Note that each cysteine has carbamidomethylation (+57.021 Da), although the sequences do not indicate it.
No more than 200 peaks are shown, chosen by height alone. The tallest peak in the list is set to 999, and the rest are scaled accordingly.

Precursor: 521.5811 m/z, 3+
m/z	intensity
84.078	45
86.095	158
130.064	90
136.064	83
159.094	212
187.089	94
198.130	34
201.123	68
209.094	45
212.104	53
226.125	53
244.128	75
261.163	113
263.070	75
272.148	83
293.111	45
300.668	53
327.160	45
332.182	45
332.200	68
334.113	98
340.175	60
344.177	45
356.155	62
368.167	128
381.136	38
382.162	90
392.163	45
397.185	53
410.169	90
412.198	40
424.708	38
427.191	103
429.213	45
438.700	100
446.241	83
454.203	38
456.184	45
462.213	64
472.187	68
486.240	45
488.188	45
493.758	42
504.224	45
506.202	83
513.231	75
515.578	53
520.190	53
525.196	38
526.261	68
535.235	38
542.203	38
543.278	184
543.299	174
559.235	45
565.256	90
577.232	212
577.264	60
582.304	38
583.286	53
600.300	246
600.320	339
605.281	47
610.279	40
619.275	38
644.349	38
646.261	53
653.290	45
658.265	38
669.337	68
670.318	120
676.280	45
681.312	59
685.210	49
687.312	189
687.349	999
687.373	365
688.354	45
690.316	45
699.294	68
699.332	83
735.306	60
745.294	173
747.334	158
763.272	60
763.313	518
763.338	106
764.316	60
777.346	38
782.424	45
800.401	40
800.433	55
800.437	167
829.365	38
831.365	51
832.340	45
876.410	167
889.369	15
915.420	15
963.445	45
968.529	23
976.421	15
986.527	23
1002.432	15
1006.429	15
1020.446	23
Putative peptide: DKM(+15.99)DAWLSGPNANK
ID confidence: 0.99
Modifications: oxidation on M3 | Formula: C66H103N19O23S | Precursor error: +1.3 ppm | Intensity explained: 51% | Backbone bonds with an ion: 9 of 13 | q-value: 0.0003 | Organism: Escherichia coli | Observed mass: 1561.721 Da
Interpreted peaks:
| m/z | ion |
|---|---|
| 86.095 | immonium L/I |
| 159.094 | immonium W |
| 201.123 | internal LS |
| 212.104 | internal PN |
| 244.128 | b2 |
| 263.070 | internal M(+15.99)D |
| 272.148 | y5^2+ |
| 332.200 | y3 |
| 344.177 | y7^2+ |
| 356.155 | internal SGPN |
| 382.162 | b6^2+ |
| 397.185 | internal PNAN |
| 429.213 | y4-17 |
| 438.700 | b7^2+ |
| 446.241 | y4 |
| 486.240 | internal DAWL |
| 488.188 | b4-18 |
| 493.758 | y9^2+ |
| 506.202 | b4 |
| 513.231 | b5-64 |
| 515.578 | precursor-18^3+ |
| 520.190 | internal M(+15.99)DAW |
| 526.261 | y5-17 |
| 543.278 | y5 |
| 577.232 | b5 |
| 583.286 | y6-17 |
| 600.300 | y6 |
| 669.337 | y7-18 |
| 670.318 | y7-17 |
| 687.349 | y7 |
| 688.354 | y7 M+1 |
| 745.294 | b6-18 |
| 763.313 | b6 |
| 764.316 | b6 M+1 |
| 782.424 | y8-18 |
| 800.433 | y8 |
| 876.410 | b7 |
| 963.445 | b8 |
| 986.527 | y9 |
| 1002.432 | b9-18 |
| 1020.446 | b9 |

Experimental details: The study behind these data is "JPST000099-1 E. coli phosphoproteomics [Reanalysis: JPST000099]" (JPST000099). Biological source: Escherichia coli. Sample details: extract: phosphopeptide enrichment. Cleavage enzyme: trypsin. Instrument = TripleTOF 5600.